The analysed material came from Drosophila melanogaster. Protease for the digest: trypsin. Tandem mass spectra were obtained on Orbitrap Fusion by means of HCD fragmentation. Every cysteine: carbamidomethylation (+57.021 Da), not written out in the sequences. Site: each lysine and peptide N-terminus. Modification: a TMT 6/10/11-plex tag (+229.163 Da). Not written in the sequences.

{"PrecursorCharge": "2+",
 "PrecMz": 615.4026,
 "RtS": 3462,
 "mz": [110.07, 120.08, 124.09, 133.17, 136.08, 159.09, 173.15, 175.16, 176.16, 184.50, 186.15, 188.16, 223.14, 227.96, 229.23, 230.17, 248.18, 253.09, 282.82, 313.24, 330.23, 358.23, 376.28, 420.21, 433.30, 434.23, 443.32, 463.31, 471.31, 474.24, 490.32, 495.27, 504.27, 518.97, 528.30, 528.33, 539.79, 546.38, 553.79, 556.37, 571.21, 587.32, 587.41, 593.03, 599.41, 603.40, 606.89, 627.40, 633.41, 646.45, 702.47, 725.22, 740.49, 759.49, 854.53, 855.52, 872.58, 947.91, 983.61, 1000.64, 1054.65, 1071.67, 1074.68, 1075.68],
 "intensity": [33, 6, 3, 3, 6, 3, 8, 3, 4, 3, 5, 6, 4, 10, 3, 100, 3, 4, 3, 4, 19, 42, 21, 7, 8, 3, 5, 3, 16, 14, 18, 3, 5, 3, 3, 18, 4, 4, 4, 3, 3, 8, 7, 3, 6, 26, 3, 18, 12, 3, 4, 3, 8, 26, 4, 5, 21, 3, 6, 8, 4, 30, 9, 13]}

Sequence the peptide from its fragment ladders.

The precursor ion at m/z 615.4026 carries charge 2+, so its neutral mass is 1228.791 Da.

Reading the y ions from the C-terminus, with water plus a proton (19.018) as the start:
y1 376.28: +357.26 = K(+229.16)
y2 490.32: +114.04 = N
y3 603.40: +113.08 = L/I
y4 702.47: +99.07 = V
y5 759.49: +57.02 = G
y6 872.58: +113.09 = L/I
Delta mass, final y ion to intact peptide (MH+): 357.22 = Q with the terminal +229.16

b series | from N-terminus | start H+ (1.007):
b1 358.23: +357.22 = Q with the terminal +229.16
b2 471.31: +113.08 = L/I
b3 528.33: +57.02 = G
b4 627.40: +99.07 = V
b5 740.49: +113.09 = L/I
b6 854.53: +114.04 = N
Last b -> MH+ - H2O (whole peptide): 357.26 = K(+229.16)

For the matched peptide, QIGVLNK, the calculated mass is 1228.791 Da. These steps cannot tell L from I.

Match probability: 99%
Identified fragments:
whole tag: 230.17
a1: 330.23
b1: 358.23
y1: 376.28
a2: 443.32
b2: 471.31
y2: 490.32
b3: 528.33
a4: 599.41
y3: 603.40
p-NH3++: 606.89
b4: 627.40
y4: 702.47
b5: 740.49
y5: 759.49
b6: 854.53
y6: 872.58